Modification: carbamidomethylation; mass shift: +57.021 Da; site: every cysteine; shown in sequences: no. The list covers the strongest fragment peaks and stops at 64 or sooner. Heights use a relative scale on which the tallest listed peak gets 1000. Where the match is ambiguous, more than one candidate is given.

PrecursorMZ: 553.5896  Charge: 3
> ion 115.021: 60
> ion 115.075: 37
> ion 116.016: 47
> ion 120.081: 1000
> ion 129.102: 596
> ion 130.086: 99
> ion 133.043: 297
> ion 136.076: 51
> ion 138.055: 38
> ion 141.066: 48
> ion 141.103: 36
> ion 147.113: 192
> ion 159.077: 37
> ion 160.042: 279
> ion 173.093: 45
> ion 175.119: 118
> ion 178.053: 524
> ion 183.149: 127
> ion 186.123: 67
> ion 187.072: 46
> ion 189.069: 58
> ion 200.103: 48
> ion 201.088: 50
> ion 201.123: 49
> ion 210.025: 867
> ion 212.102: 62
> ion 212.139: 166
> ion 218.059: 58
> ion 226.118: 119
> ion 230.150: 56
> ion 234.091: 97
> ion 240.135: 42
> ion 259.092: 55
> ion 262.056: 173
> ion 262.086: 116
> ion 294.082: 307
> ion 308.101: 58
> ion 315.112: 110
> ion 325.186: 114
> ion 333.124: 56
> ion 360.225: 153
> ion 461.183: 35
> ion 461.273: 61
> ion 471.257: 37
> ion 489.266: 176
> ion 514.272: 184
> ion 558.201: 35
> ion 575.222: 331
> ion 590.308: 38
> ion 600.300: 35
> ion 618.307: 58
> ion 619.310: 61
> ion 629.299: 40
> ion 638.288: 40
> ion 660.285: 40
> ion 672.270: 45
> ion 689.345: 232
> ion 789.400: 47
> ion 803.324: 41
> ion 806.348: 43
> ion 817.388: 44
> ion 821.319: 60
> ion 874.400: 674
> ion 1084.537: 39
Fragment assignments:
- a1, 133.043
- y1, 175.119
- a2, 234.091
- b2, 262.086
- b3-18, 315.112
- int NPL, 325.186
- b3, 333.124
- b4, 461.183
- y4, 514.272
- b5-17, 558.201
- b5, 575.222
- y5, 629.299
- b6, 672.270
- y7, 817.388
- y8, 874.400
- y10, 1084.537
Hits:
- CTAQNPLGSTDTHTR (confidence 0.99)
Mods: only the fixed ones | Elemental formula: C65H107N23O26S | Error: -0.5 ppm | Bond coverage: 10 of 14 | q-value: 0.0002 | Protein: Immunoglobulin superfamily member 21 (IGSF21, Q96ID5) | Location: 413-427 | Species: Homo sapiens

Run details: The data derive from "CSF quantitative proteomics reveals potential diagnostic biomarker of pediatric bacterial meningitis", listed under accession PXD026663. Species sampled: Homo sapiens. Recorded for this sample: material: cerebrospinal fluid. Protease: trypsin. Analysis was carried out on Q Exactive. These are deconvoluted peaks, so an ion of higher charge, the precursor included, can appear at its 1+ m/z.